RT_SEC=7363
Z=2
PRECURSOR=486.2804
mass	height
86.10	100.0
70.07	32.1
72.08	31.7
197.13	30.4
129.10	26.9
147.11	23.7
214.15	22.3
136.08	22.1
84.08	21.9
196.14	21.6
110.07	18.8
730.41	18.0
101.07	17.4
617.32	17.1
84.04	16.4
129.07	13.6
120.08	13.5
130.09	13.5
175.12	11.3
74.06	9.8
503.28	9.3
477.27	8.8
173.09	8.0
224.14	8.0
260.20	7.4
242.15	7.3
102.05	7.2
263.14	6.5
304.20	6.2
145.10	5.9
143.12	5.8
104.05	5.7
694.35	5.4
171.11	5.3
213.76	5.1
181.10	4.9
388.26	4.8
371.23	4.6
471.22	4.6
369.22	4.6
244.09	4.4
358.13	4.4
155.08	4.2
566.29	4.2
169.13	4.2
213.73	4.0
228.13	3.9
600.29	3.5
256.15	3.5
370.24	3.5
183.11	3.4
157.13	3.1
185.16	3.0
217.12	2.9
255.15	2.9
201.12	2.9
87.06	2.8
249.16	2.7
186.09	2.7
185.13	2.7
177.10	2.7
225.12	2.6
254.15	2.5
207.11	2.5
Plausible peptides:
#1 QILNDQLK, 0.99
Formula: C42H74N12O14 | Explained intensity: 53% | Bond coverage: 6 of 7 | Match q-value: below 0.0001 | Species: Callithrix jacchus | Stretches of unproven order: Q1-I2
Fragment assignments:
147.11  y1+
260.20  y2+
388.26  y3+
503.28  y4+
617.32  y5+
730.41  y6+
242.15  b2+
129.10  y1-H2O+
130.09  y1-NH3+
371.23  y3-NH3+
600.29  y5-NH3+
224.14  b2-H2O+
225.12  b2-NH3+
566.29  b5-H2O+
694.35  b6-H2O+
101.07  a1+
214.15  a2+
477.27  p-H2O++
228.13  internal LN
244.09  internal DQ
358.13  internal NDQ
471.22  internal LNDQ
84.04  immonium Q-NH3
84.08  immonium K-NH3
86.10  immonium L/I
87.06  immonium N

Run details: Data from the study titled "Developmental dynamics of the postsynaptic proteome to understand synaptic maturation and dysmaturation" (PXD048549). Species in the dataset: Callithrix jacchus and Mus musculus. The sample: health: normal; time: adult; extract: postsynaptic density fraction. The proteins had been digested by trypsin. Peptides were fragmented with HCD and the spectra were recorded on Q Exactive HF-X.